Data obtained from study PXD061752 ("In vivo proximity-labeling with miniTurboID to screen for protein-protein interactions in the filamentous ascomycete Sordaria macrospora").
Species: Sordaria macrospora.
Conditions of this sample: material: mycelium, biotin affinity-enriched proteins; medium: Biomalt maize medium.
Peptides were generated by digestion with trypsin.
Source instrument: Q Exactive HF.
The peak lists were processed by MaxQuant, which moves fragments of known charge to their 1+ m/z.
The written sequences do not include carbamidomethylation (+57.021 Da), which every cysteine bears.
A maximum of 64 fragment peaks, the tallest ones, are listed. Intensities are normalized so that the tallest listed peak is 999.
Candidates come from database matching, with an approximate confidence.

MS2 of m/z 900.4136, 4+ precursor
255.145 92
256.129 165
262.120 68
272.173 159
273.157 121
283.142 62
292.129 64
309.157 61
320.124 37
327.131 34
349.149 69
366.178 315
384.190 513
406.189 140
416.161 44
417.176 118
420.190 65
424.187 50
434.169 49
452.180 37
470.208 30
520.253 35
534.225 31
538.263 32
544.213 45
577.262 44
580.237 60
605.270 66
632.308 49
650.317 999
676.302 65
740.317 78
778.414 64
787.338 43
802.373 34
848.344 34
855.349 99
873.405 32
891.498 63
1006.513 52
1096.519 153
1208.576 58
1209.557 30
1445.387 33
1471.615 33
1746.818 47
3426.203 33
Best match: GGSSYQSQAGQSFNAPGTQPGAGPSASDDLKPFGDSK, probability 90%
Formula: C152H228N44O58; Precursor mass error: +0.2 ppm; Share of listed intensity explained: 59%; Bonds covered: 9 of 36; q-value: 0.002; Protein's organism: Sordaria macrospora
Labelled peaks: 256.129 = internal PGT | 283.142 = internal NAP | 320.124 = internal FGD | 349.149 = internal SFN | 384.190 = internal PGTQ | 406.189 = y4 | 417.176 = internal PFGD | 420.190 = internal GQSF | 434.169 = b5-H2O | 452.180 = b5 | 538.263 = internal PGTQPG | 580.237 = b6 | 632.308 = y6-H2O | 650.317 = y6 | 778.414 = y7 | 848.344 = b9-H2O | 873.405 = y18^2+ | 891.498 = y8 | 1006.513 = y9 | 1208.576 = y11